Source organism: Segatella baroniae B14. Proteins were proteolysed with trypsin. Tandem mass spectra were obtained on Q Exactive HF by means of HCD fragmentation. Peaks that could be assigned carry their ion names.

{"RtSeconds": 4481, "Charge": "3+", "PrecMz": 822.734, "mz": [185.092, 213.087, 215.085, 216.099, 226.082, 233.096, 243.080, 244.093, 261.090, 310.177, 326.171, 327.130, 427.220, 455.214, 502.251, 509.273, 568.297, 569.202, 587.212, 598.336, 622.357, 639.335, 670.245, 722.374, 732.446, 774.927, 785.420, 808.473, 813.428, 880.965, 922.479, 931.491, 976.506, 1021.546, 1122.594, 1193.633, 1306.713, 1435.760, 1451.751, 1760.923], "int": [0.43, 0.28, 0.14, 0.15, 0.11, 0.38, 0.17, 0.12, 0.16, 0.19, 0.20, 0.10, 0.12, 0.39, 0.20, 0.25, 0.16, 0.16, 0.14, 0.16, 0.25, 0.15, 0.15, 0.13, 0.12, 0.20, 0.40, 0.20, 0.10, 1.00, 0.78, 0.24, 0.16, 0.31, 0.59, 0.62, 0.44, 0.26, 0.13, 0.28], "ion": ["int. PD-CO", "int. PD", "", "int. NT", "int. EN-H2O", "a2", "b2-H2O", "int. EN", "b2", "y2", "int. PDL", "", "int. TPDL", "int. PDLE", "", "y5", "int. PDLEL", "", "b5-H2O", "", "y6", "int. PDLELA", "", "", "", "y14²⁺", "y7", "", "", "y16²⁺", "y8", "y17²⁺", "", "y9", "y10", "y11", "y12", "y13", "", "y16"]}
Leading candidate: EMENTTPDLELATVHYLGAAYK (confidence 0.99)
PTMs: none
Monoisotopic mass: 2465.1784 Da
Intensity explained: 83%
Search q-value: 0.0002
From protein: Rubredoxin/rubrerythrin (PBR_1296, D8DTP5)
Location: 35-56